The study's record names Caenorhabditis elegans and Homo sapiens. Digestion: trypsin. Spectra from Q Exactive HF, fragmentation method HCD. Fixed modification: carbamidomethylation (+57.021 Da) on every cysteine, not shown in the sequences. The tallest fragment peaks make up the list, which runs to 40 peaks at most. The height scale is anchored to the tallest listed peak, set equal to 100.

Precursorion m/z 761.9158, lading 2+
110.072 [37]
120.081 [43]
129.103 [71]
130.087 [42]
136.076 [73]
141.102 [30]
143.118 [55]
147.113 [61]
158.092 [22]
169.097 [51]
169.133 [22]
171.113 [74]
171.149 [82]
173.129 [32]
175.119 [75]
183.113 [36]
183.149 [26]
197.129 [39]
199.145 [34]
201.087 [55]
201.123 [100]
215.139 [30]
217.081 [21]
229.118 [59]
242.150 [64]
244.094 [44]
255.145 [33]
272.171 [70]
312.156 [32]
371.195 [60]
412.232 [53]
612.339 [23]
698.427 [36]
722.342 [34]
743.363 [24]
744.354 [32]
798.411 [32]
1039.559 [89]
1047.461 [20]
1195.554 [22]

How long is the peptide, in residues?
15 residues in total.

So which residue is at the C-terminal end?
Residue: lysine (K).

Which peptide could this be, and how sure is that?
GIAEIGAIDATVHQK, confident

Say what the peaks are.
147.11 → y1
412.23 → y3
798.41 → y7
1039.56 → y10
171.11 → b2
242.15 → b3
371.20 → b4
612.34 → b7
129.10 → y1-H2O
130.09 → y1-NH3
143.12 → a2
110.07 → Imm-H

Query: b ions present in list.
b2, b3, b4 and b7.

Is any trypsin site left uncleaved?
None were missed.

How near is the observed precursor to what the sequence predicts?
The m/z calculates to 761.9148, so the error is +1.3 ppm.